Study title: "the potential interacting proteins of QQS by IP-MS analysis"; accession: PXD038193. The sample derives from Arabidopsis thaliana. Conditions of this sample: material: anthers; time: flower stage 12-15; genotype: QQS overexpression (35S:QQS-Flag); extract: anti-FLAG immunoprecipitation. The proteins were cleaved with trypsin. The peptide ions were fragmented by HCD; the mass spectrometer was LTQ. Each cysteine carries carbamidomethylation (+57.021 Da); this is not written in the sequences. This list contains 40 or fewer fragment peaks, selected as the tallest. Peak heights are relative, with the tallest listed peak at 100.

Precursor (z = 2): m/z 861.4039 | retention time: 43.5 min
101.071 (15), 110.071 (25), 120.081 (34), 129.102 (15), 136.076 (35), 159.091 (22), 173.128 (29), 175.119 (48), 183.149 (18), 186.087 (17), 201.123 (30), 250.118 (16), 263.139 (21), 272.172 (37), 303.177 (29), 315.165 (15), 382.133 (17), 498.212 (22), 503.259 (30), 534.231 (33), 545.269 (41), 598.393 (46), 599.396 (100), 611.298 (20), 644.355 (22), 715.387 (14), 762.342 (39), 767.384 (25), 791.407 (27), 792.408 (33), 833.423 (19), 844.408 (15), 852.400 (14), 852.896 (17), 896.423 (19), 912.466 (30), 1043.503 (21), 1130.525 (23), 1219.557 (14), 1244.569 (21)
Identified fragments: F immonium = 120.081, Y immonium = 136.076, a(2) = 173.128, y(1) = 175.119, b(2) = 201.123, b(3) = 315.165, y(3) = 498.212, y(4) = 611.298, y(6) = 767.384, prec-H2O^2+ = 852.400, prec-NH3^2+ = 852.896, y(7) = 896.423, y(8) = 1043.503, y(9) = 1130.525, y(10) = 1244.569
Peptide: LSNYNSFEGVLYCR, probability 99%
PTMs: only the fixed ones | Elemental formula: C76H112N20O24S | Precursor error: +3.1 ppm | Share of listed intensity explained: 35% | Bonds covered: 10 of 13 | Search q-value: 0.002 | Protein match: LIM domain-containing protein WLIM1 (WLIM1, Q94JX5) | Location: 46-59 | Protein's organism: Arabidopsis thaliana | Neutral mass: 1720.793 Da